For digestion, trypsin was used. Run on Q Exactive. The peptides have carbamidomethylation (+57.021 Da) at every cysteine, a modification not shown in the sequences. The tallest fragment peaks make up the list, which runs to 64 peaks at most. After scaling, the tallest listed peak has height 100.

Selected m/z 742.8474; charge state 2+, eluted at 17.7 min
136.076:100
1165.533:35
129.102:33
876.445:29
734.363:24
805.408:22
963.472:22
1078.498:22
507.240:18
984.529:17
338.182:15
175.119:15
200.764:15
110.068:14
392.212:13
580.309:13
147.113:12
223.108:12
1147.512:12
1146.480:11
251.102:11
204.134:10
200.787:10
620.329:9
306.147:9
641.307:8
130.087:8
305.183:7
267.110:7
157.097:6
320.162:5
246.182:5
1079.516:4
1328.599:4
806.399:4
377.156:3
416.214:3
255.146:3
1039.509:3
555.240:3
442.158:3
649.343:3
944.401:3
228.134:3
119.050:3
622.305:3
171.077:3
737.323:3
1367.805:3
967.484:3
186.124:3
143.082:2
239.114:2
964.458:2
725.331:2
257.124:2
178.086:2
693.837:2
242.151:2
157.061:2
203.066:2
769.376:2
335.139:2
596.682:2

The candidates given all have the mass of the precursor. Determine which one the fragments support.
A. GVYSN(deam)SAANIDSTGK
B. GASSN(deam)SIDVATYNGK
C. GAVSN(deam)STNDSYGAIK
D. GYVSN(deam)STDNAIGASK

Option A. The b and y ion matches total 15 for A, 2 for B, 2 for C and 7 for D.

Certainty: 98%
Matched peaks: imm Y 136.08; y12 1165.53; a2 129.10; y9 876.45; y7 734.36; y8 805.41; y10 963.47; y11 1078.50; y5 507.24; y4 392.21; y1 147.11; internal YS-CO 223.11; y12-H2O 1147.51; internal YS 251.10; y2 204.13; y6 620.33; y1-NH3 130.09; y3 305.18; b2 157.10; b3 320.16; y13 1328.60; internal NI 228.13; y2-H2O 186.12; internal AA 143.08; internal AAN 257.12; internal SN(deam) 203.07